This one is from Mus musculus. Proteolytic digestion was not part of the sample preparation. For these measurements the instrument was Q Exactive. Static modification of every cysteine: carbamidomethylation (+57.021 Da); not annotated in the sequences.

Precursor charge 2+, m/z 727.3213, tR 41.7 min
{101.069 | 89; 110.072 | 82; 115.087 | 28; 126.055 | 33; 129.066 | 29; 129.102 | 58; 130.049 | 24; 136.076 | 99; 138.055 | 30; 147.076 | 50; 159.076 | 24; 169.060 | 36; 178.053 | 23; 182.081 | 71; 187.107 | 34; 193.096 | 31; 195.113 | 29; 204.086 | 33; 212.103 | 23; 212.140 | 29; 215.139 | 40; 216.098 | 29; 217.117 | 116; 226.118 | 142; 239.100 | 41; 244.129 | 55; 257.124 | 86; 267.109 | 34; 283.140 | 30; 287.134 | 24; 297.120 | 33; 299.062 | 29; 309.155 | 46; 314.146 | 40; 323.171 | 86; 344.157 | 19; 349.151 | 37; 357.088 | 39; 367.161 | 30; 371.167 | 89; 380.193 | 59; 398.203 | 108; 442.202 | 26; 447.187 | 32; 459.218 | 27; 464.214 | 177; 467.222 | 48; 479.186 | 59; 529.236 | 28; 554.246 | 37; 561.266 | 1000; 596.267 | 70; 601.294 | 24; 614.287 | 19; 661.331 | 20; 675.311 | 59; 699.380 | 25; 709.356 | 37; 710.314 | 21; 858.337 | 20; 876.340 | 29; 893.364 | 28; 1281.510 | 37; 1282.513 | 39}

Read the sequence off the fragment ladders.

Precursor: m/z 727.3213; charge: 2+; neutral mass: 1452.628 Da.

y series, read from the C-terminus, beginning at water plus a proton (19.018):
y1 182.081: +163.063 = Y
y2 239.100: +57.019 = G
y3 367.161: +128.061 = Q
y4 464.214: +97.053 = P
y5 561.266: +97.052 = P
y6 675.311: +114.045 = N
Gap from the last y ion to MH+: 778.32 = unidentified residues

b series, N-terminal end first, starting from the mass of a proton (1.007):
b? 314.146: +313.139 = unidentified residues
b? 442.202: +128.056 = Q
b? 529.236: +87.034 = S
b? 893.364: +364.128 = unidentified residues

The complement of y 675.311 lies 250.10 from b 529.236: a gap that may be S + Y (this step gives no order)

Putting the steps together: [313.139]QS[250.10]NPPQGY. This is not a full sequence.

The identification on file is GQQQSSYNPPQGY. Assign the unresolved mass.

GQQ weighs 313.139, for the gap of 313.139.
SY weighs 250.095, for the gap of 250.10.
Its calculated mass is 1452.627 Da, and the precursor gives 1452.628.

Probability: 0.99
Peaks accounted for: 182.081 is y1, 239.100 is y2, 367.161 is y3, 464.214 is y4, 561.266 is y5, 675.311 is y6, 314.146 is b3, 442.202 is b4, 529.236 is b5, 893.364 is b8, 349.151 is y3-H2O, 447.187 is y4-NH3, 169.060 is b2-NH3, 297.120 is b3-NH3, 876.340 is b8-NH3, 195.113 is internal PP, 212.103 is internal NP, 216.098 is internal QS, 226.118 is internal PQ, 257.124 is internal QQ, 283.140 is internal PQG, 309.155 is internal NPP, 323.171 is internal PPQ, 344.157 is internal QQS, 380.193 is internal PPQG, 136.076 is imm Y